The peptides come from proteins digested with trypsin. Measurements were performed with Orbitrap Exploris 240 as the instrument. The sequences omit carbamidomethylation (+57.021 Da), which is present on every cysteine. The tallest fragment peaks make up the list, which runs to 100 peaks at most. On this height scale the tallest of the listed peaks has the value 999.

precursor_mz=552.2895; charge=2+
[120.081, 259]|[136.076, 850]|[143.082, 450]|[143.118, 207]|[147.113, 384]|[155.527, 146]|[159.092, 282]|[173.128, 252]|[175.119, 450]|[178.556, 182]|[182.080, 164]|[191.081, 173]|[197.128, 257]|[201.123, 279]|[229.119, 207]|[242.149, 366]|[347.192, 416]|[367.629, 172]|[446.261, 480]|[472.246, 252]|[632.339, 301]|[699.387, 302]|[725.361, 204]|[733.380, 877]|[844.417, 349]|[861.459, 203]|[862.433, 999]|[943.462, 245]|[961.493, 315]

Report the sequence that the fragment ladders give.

With a charge of 2+, the precursor at m/z 552.2895 amounts to 1102.564 Da as a neutral molecule.

y ions in order from the C-terminus, measured from water plus a proton (19.018):
y1 147.113: +128.095 = K
y3 347.192: +200.079 = possibly A + E (order not shown)
y4 446.261: +99.069 = V
y5 632.339: +186.078 = W
y6 733.380: +101.041 = T
y7 862.433: +129.053 = E
y8 961.493: +99.060 = V
The whole peptide (MH+) lies 142.08 above the last y ion, matching a mass that would fit A + A

b series read N-terminus first; origin at a proton (1.007):
b2 143.082: +142.075 = a mass that would fit A + A
b3 242.149: +99.067 = V
b5 472.246: +230.097 = possibly E + T, or M + V (order not shown)

That gives <gap 142.075>VETWV<gap 200.079>K; these steps do not settle the rest.

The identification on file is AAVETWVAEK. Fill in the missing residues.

142.075 Da is AA, whose residues add up to 142.074.
200.079 Da is AE, whose residues add up to 200.080.
Whole peptide: calculated 1102.566 Da, measured 1102.564.

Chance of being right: 0.99
What each peak is:
mz,ion
143.08,b2
147.11,y1
159.09,imm(W)
201.12,VE-CO internal
229.12,VE internal
242.15,b3
347.19,y3
446.26,y4
472.25,b5
632.34,y5
733.38,y6
844.42,y7-H2O
862.43,y7
961.49,y8